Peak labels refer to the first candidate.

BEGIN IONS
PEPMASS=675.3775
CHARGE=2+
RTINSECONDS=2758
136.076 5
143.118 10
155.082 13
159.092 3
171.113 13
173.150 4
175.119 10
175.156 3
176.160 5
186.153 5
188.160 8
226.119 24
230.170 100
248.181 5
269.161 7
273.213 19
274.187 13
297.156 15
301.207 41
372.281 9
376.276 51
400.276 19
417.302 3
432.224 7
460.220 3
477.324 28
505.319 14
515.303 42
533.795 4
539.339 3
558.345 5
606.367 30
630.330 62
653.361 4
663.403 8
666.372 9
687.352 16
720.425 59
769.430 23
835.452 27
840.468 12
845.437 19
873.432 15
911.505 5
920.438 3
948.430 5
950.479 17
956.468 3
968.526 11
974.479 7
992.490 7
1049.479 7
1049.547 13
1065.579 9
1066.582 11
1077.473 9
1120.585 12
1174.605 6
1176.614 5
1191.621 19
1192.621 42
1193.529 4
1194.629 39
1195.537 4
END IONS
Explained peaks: y1 +K[TMT6plex] at 376.276 | y2 +T at 477.324 | y3 +W at 663.403 | y4 +G at 720.425 | y5 +D at 835.452 | y6 +D at 950.479 | y7 +V at 1049.547 | b1 +[TMT6plex]-A at 301.207 | b2 +V at 400.276 | b3 +D at 515.303 | b4 +D at 630.330 | b5 +G at 687.352 | b6 +W at 873.432 | b7 +T at 974.479 | b7-H2O at 956.468 | a1 at 273.213 | a2 at 372.281 | a6 at 845.437 | precursor-H2O^2+ at 666.372 | immonium W at 159.092 | intact tag at 230.170
Best match: [TMT6plex]-AVDDGWTK[TMT6plex]
Certainty: very strong
Mods: a TMT 6/10/11-plex tag on the N-terminus and a TMT 6/10/11-plex tag on K8 | Monoisotopic mass: 1348.7393 Da | Precursor mass error: +0.9 ppm | Share of listed intensity explained: 56% | From protein: Putative polypeptide N-acetylgalactosaminyltransferase 9 (Pgant9, Q8MRC9) | Position in protein: 166-173 | Taxon: Drosophila melanogaster

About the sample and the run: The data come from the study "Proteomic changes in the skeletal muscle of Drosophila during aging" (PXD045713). Species: Drosophila melanogaster. Sample conditions: run type: fraction series; strain: w1118; material: thorax (skeletal muscle), male; mixed conditions: age 1 week and 8 weeks; fraction: 13. The proteins were cleaved with trypsin. MS instrument: Orbitrap Fusion | fragmentation: HCD.